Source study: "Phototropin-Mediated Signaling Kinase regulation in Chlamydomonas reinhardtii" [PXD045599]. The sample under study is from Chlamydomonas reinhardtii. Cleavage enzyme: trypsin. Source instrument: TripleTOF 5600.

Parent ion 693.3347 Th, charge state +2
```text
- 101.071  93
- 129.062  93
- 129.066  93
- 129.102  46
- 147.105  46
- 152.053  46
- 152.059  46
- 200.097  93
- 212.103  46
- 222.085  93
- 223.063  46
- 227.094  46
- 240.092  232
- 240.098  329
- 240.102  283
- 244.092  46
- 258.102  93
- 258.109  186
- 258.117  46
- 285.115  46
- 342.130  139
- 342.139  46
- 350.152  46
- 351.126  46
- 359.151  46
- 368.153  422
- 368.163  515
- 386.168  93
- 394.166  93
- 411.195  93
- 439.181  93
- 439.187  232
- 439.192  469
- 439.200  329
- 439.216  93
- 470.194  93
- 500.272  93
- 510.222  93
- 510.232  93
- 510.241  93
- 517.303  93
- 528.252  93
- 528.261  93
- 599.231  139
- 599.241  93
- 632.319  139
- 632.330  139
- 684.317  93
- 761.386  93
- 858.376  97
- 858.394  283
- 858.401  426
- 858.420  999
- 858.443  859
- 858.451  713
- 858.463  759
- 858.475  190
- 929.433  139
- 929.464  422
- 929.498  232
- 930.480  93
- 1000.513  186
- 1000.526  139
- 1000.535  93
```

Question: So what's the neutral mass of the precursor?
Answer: The value is 1384.655 Da, the product of (m/z − 1.00728) and 2.

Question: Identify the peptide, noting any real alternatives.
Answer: EQQAAPEDQELK [0.99]

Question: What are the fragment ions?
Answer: y4 (517.303) | y5 (632.330) | y6 (761.386) | y7 (858.420) | y8 (929.464) | y9 (1000.513) | b2 (258.109) | b3 (386.168) | b5 (528.252) | y1-H2O (129.102) | y4-NH3 (500.272) | b2-H2O (240.098) | b3-H2O (368.153) | b4-H2O (439.192) | b5-H2O (510.232) | p-H2O 2+ (684.317) | int(PED) (342.130) | int(PEDQ) (470.194) | int(PEDQE) (599.231) | Imm-Q (101.071)

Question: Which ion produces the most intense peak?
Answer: The ion observed at m/z 858.420 is y7. It represents the last 7 residues (PEDQELK), charge 1+.

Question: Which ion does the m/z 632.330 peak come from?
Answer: m/z: 632.330 | Ion: y5 | Description: the last 5 residues (DQELK), charge 1+

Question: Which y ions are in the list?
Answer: y4, y5, y6, y7, y8 and y9.